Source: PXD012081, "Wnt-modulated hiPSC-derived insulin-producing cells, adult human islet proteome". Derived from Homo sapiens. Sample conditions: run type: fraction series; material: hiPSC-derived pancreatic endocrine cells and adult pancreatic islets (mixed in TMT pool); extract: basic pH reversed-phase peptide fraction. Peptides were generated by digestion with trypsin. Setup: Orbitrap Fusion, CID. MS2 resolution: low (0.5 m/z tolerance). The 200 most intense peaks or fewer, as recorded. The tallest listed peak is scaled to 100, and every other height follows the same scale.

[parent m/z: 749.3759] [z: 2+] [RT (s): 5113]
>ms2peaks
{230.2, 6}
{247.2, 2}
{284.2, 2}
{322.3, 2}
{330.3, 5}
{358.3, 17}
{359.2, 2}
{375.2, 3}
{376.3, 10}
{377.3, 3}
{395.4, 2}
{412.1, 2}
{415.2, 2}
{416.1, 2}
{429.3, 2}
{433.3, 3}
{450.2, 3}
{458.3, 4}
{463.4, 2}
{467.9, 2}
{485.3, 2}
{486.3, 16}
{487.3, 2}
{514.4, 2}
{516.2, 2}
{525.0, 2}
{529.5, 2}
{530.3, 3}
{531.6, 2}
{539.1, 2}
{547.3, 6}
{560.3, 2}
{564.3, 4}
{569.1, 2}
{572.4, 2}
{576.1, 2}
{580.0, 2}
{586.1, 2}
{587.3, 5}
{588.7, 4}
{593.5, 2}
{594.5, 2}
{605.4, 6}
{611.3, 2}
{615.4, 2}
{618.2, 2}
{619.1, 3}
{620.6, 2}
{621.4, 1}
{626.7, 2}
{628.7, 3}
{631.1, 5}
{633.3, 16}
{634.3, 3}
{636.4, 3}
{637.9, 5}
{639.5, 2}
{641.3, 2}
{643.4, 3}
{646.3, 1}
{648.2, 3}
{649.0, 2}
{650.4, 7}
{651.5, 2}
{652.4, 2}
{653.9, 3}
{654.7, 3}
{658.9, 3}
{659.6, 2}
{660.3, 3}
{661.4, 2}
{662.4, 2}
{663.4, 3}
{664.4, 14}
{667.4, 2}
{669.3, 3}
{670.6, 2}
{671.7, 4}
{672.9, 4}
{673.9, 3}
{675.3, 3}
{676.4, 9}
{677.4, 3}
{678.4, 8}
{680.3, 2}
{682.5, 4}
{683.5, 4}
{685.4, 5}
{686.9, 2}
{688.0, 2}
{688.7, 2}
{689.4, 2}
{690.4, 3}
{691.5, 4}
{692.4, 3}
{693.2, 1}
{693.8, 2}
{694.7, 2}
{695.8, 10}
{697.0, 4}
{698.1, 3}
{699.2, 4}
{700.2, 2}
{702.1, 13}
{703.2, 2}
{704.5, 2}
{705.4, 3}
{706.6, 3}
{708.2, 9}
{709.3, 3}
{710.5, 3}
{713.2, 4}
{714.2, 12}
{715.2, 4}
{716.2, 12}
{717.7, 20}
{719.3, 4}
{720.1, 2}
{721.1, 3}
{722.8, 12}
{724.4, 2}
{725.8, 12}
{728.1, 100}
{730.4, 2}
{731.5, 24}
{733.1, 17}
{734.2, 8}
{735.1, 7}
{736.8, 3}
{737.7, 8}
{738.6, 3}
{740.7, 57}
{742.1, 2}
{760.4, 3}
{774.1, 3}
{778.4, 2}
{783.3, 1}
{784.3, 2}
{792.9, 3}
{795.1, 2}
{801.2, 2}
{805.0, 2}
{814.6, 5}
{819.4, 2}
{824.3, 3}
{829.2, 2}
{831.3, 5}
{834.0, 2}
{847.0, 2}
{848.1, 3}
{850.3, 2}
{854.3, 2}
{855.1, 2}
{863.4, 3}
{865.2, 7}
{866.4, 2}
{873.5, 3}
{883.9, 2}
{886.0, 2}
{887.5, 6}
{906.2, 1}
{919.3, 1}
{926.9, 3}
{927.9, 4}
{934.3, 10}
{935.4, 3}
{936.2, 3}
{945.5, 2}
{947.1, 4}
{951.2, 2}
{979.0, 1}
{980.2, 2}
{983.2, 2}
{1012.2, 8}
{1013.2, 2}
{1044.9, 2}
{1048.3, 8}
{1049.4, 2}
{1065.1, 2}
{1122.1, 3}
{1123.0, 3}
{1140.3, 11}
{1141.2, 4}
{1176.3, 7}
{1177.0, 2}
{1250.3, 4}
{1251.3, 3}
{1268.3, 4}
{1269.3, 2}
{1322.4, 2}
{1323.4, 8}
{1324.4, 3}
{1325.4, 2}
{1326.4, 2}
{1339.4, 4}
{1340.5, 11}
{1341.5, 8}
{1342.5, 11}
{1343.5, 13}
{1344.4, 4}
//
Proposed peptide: [TMT6plex]-QQFDWNQFR, probability 99%
Modified residues: a TMT 6/10/11-plex tag on the N-terminus; Chemical formula: C66[13C]4H97N18[15N]O18; Mass error: +0.6 ppm; Share of listed intensity explained: 20%; Backbone bonds with an ion: 5 of 8; Precursor neutral mass: 1496.737 Da; Order taken from the database: D4-W5, Q7-R9
Peak annotations: y3 = 450.2, y6 = 865.2, y8 = 1140.3, b1 = 358.3, b2 = 486.3, b3 = 633.3, b5 = 934.3, y5-NH3 = 733.1, b4-H2O = 730.4, a3 = 605.4, p-H2O++ = 740.7, b1 isotope = 359.2, b2 isotope = 487.3, b3 isotope = 634.3, y5-NH3 isotope = 734.2, y6 isotope = 866.4, b5 isotope = 935.4, y8 isotope = 1141.2